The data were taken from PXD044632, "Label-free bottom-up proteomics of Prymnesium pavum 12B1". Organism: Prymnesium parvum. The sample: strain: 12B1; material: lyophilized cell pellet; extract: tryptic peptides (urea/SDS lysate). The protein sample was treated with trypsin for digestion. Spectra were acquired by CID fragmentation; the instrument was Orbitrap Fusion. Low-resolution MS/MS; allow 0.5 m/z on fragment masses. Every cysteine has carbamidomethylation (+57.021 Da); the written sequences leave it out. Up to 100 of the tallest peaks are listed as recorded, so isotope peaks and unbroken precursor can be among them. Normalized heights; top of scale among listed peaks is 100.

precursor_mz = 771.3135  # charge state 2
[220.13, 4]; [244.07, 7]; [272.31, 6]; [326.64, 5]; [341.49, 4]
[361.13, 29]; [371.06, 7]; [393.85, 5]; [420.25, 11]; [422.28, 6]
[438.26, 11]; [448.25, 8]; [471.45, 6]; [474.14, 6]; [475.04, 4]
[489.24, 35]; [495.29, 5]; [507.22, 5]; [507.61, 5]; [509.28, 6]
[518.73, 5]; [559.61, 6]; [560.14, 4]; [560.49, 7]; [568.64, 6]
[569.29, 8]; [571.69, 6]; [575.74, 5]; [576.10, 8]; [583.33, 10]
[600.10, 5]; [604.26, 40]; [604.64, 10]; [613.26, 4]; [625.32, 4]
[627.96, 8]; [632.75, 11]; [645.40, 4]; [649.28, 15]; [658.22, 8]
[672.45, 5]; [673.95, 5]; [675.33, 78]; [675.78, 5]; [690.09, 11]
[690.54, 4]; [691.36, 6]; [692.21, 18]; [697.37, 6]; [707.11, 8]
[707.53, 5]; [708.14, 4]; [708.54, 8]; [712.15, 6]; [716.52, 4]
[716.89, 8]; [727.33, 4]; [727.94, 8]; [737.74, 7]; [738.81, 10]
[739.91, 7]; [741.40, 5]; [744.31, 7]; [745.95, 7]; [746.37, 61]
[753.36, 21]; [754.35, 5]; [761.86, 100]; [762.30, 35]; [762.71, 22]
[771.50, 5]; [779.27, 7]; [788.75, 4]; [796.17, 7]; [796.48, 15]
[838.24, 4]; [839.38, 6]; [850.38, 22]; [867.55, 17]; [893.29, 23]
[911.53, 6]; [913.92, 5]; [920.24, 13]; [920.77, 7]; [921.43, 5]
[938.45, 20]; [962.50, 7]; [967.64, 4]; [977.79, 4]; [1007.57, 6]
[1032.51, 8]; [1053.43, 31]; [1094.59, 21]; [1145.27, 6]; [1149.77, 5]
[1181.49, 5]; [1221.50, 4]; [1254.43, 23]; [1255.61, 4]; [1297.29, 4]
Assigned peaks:
- 361.13: y3 +GER
- 489.24: y4 +Q
- 604.26: y5 +D
- 675.33: y6 +A
- 746.37: y7 +A
- 893.29: y8 +F
- 1007.57: y9 +N
- 1094.59: y10 +S
- 1254.43: y11 +C
- 627.96: y11++
- 692.21: y12++ +E
- 448.25: b4
- 649.28: b6 +SN
- 938.45: b9 +FAA
- 1053.43: b10 +D
- 1181.49: b11 +Q
- 438.26: y8-H2O++
- 779.27: b7-NH3
- 850.38: b8-NH3
- 1221.50: b12-NH3
- 420.25: a4
- 507.22: a5
- 839.38: a8
- 761.86: p-H2O++
- 1255.61: y11 isotope
Call: SAECSNFAADQGER (secure)
PTMs: only the fixed ones | Elemental formula: C60H92N20O26S | Calculated monoisotopic mass: 1540.6212 Da | Backbone bonds with an ion: 10 of 13 | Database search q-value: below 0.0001